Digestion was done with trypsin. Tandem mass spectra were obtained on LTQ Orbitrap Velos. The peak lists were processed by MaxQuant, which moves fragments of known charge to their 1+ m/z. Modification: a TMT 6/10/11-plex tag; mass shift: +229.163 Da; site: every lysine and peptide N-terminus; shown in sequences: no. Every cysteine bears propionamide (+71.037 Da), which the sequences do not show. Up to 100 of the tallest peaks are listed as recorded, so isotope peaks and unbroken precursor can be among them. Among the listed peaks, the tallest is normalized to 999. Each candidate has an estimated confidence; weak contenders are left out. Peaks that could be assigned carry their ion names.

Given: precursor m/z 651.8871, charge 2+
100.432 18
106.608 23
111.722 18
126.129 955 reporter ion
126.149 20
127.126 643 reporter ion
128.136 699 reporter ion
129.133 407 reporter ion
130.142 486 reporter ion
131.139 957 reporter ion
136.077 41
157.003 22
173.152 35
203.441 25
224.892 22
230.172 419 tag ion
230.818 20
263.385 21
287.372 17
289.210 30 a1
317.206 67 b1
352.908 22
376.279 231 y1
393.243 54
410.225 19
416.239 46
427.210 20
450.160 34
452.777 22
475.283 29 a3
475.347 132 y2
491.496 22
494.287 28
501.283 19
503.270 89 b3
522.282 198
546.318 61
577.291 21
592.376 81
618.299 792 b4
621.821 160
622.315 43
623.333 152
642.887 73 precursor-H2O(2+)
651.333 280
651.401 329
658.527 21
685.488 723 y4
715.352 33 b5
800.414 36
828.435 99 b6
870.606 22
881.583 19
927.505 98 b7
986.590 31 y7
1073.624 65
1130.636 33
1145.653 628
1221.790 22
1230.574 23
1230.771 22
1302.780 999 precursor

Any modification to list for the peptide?
No, none to report.

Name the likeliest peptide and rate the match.
1) SGEDPLVK	almost certain

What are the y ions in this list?
y1, y2, y4 and y7.

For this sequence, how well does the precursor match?
The expected m/z is 651.8871, making the error 0.0 ppm.